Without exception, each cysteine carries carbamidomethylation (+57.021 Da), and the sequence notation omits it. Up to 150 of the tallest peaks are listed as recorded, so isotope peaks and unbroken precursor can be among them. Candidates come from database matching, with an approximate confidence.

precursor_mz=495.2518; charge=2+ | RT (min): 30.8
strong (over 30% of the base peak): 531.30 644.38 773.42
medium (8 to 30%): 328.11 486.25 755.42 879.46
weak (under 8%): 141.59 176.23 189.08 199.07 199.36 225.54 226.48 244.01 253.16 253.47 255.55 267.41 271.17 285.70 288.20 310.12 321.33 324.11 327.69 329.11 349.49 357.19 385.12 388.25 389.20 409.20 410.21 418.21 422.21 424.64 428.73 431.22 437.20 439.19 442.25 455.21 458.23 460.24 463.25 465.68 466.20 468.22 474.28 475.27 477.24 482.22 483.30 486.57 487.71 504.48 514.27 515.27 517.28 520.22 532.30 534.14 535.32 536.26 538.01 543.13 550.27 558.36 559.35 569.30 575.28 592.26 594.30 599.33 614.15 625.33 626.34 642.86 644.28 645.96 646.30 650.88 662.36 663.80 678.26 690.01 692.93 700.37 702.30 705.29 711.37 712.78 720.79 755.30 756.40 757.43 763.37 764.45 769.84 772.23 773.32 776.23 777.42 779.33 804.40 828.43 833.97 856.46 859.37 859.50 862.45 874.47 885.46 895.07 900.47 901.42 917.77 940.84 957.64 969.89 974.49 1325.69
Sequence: DTEIGWLR
Match probability: 99%
Alternative assignments: none
PTMs: none; Backbone bonds with an ion: 6 of 7; Protein match: Myosin class II heavy chain (PDIGIT_LOCUS928, A0A9W4U591); Position in protein: 2277-2284; Neutral mass: 988.489 Da
Ion assignments: 189.08 is a(2), 199.07 is b(2)-H2O, 271.17 is y(2)-NH3, 288.20 is y(2), 328.11 is b(3)-H2O, 329.11 is b(3)-H2O isotope, 357.19 is int(IGW), 428.73 is y(7)-H2O^2, 474.28 is y(3), 486.25 is prec-H2O^2, 514.27 is y(4)-NH3, 531.30 is y(4), 532.30 is y(4) isotope, 644.38 is y(5), 702.30 is b(6), 755.42 is y(6)-H2O, 756.40 is y(6)-NH3, 773.42 is y(6), 856.46 is y(7)-H2O, 874.47 is y(7)

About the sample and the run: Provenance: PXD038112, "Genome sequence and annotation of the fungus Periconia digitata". The sample originates from Periconia digitata. Protein digestion was performed with trypsin. The mass spectrometer was timsTOF Pro.